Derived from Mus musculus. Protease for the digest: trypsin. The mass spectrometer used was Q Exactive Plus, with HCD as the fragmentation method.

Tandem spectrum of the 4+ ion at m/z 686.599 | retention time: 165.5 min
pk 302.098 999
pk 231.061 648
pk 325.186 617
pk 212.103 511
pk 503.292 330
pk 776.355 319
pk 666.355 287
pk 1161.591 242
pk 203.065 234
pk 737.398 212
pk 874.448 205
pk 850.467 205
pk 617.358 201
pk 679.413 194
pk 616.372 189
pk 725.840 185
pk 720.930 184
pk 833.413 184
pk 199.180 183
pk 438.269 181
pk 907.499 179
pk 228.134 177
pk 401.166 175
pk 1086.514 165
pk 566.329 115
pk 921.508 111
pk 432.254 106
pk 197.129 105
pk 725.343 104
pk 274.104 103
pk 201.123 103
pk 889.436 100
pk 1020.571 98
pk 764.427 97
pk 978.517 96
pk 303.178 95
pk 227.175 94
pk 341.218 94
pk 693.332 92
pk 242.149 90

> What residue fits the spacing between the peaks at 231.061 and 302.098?
The peaks are 71.037 apart, matching alanine (A) with residue mass 71.037.

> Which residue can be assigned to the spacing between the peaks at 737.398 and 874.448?
Subtraction gives 137.050, which matches the residue mass of histidine (H) (137.059).

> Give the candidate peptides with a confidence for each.
#1 DDAVPNLIQLITNSVEM(+15.99)HAYTVQR, confident

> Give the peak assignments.
197.13 internal VP, 199.18 internal LI-CO, 201.12 internal TV, 203.07 a2, 212.10 internal PN, 227.18 internal LI, 228.13 internal NL, 231.06 b2, 242.15 internal IQ, 274.10 a3, 302.10 b3, 303.18 y2, 325.19 internal PNL, 341.22 internal NLI, 401.17 b4, 438.27 internal PNLI, 503.29 y4, 566.33 internal PNLIQ, 666.36 y5, 679.41 internal PNLIQL, 725.34 b7, 725.84 y12^2, 737.40 y6, 776.36 y13^2, 874.45 y7, 889.44 y15^2

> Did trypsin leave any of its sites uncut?
Missed cleavages: none.

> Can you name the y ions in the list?
y2, y4, y5, y6, y7, y12, y13 and y15.

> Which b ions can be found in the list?
b2, b3, b4 and b7.

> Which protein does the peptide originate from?
AP-1 complex subunit gamma-1 (Ap1g1, P22892), residues 435 to 458.